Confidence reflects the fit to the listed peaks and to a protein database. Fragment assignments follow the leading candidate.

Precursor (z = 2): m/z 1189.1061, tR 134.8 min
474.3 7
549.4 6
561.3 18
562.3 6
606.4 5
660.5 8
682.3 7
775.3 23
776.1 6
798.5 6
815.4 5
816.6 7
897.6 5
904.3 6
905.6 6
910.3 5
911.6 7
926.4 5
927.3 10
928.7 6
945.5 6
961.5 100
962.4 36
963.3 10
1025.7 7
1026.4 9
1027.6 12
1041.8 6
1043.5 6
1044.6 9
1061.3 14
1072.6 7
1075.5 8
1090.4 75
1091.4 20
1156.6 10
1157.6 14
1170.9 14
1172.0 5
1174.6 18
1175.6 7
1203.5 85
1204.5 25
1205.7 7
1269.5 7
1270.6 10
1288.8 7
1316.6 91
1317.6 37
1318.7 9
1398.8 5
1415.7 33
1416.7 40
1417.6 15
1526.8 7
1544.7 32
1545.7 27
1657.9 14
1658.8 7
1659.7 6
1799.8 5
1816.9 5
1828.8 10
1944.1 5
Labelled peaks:
mz,ion
474.3,y4
549.4,b5
561.3,y5
562.3,y5 iso1
660.5,y6
775.3,y7
776.1,y7 iso1
815.4,b8-H2O
904.3,y8
945.5,b9-NH3
961.5,y9
1043.5,b10-H2O
1061.3,b10
1090.4,y10
1091.4,y10 iso1
1156.6,b11-H2O
1157.6,b11-NH3
1174.6,b11
1175.6,b11 iso1
1203.5,y11
1204.5,y11 iso1
1269.5,b12-H2O
1270.6,b12-NH3
1316.6,y12
1317.6,y12 iso1
1415.7,y13
1416.7,b13
1417.6,b13 iso1
1526.8,y14-H2O
1544.7,y14
1545.7,y14 iso1
1657.9,y15
1658.8,y15 iso1
1799.8,b17-NH3
1816.9,b17
1828.8,y17
Best match: FVSTNGNLEVILEGEDVSGEIR
Match confidence: very high
Formula: C102H165N27O38; Calculated mass: 2376.1809 Da; Error: +7.0 ppm; Matched intensity: 78%; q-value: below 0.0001; Protein: Cytidylate kinase (cmk, P0A6I2); Protein positions: 71-92; Taxon: Escherichia coli; Residues the ladder does not order: F1-N5, G6-N7, G19-R22

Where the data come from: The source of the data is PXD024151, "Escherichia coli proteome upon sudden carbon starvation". Sample species: Escherichia coli. The sample: material: cells. The proteins were cleaved with trypsin. Peptides were fragmented with CID and the spectra were recorded on LTQ Orbitrap Elite. Fragment masses are of low resolution, good to about 0.5 m/z.